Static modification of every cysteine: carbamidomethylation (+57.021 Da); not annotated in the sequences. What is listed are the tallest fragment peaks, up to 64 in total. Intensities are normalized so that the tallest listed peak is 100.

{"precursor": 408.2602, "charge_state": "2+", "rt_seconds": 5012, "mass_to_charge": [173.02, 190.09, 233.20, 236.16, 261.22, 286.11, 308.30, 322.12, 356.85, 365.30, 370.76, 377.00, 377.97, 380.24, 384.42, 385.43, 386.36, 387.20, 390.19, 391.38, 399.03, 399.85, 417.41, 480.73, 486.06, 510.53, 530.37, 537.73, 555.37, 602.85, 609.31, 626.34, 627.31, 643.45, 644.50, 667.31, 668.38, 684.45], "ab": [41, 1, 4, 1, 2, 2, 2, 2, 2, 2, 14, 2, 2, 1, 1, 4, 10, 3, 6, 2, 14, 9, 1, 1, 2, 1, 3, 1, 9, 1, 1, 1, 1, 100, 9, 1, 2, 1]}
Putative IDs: {"TALLNRK": 0.60}
Assignments: 173.02 = b2, 530.37 = y4, 643.45 = y5, 644.50 = y5 isotope

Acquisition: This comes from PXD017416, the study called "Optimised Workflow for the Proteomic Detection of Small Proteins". Sample source (organism): Bacillus subtilis subsp. subtilis str. 168. Conditions of this sample: strain: 168 trp+; material: cells; extract: Lys-C digest; method: LTQ Orbitrap Elite, CID. The technique used to fragment the peptides was CID. Fragment m/z values are accurate only to about 0.5.